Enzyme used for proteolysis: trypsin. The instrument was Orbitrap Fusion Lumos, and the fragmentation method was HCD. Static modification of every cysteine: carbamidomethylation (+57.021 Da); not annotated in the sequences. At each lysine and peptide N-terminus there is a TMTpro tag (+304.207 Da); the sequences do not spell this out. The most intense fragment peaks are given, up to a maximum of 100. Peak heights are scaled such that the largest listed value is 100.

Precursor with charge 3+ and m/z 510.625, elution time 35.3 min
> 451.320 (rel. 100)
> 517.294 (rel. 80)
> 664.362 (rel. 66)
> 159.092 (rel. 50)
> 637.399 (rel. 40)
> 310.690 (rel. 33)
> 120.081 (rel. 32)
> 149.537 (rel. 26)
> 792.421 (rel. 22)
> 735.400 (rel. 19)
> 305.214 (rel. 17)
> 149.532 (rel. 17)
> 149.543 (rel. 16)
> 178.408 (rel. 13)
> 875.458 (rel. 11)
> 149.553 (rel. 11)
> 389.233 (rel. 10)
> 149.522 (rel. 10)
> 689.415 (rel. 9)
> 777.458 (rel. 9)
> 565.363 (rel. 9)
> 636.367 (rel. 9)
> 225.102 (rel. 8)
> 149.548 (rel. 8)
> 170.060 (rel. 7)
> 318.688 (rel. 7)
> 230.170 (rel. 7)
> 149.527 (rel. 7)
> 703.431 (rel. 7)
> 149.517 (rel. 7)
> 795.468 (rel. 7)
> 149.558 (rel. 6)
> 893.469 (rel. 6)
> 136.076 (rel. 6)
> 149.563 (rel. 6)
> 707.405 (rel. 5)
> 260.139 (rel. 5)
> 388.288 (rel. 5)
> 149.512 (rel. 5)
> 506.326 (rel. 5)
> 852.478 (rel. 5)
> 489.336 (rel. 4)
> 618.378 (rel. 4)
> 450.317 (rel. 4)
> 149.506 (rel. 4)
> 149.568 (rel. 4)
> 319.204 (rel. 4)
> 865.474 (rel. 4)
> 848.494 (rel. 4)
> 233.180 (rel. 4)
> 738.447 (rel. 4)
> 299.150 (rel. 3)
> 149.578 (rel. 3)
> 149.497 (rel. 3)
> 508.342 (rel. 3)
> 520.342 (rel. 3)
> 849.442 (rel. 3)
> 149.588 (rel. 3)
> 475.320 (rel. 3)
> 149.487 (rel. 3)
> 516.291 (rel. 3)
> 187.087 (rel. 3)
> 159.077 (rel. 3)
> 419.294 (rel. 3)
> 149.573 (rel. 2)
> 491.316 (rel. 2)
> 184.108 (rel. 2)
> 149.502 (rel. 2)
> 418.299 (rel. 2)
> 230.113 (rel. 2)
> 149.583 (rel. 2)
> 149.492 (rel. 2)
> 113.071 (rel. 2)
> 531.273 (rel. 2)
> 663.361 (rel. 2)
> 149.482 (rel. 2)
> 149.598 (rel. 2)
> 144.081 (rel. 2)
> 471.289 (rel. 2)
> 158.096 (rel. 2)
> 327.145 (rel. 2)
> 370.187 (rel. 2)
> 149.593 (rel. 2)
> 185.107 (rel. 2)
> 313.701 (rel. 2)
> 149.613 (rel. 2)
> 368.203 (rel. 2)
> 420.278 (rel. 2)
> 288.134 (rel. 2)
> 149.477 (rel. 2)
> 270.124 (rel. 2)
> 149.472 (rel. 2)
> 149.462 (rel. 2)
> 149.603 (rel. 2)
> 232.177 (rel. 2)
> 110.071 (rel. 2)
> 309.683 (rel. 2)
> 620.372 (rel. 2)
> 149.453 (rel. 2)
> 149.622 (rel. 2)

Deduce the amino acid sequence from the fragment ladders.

Precursor (3+) at m/z 510.625: neutral mass 1528.853 Da.

Starting from water plus a proton (19.018), the y series reads from the C-terminus:
y1 451.320: +432.302 = K(+304.21)
y2 637.399: +186.079 = W
y3 738.447: +101.048 = T
y4 795.468: +57.021 = G
Whole peptide (MH+) minus the last y ion: 734.39 = a gap (residues unknown)

b series, read from the N-terminus, starting from a proton (1.007):
b2 517.294: +516.287 = possibly D + P, after taking off the terminal +304.21
b3 664.362: +147.068 = F
b4 735.400: +71.038 = A
b5 792.421: +57.021 = G
b6 893.469: +101.048 = T
The last b ion falls 618.38 short of MH+ minus water, which corresponds to possibly K(+304.21) + W

So far the sequence reads [gap 516.287]FAGTWK, with masses in place of the unread parts.

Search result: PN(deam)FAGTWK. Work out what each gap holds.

(tmtpro)-PN(deam) accounts for the 516.287 gap (calc. 516.287).
Calculated mass 1528.854 Da; observed 1528.853 Da.

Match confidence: 98%
Fragment assignments: 120.081 [imm(F)] | 159.077 [GT internal] | 159.092 [imm(W)] | 230.113 [AGT internal] | 260.139 [TW-CO internal] | 270.124 [TW-H2O internal] | 288.134 [TW internal] | 305.214 [tag ion] | 310.690 [y2-NH3 2+] | 319.204 [y2 2+] | 389.233 [y4-H2O 2+] | 451.320 [y1] | 517.294 [b2] | 620.372 [y2-NH3] | 636.367 [a3] | 637.399 [y2] | 664.362 [b3] | 707.405 [a4] | 735.400 [b4] | 738.447 [y3] | 777.458 [y4-H2O] | 792.421 [b5] | 795.468 [y4] | 848.494 [y5-H2O] | 865.474 [a6] | 875.458 [b6-H2O] | 893.469 [b6]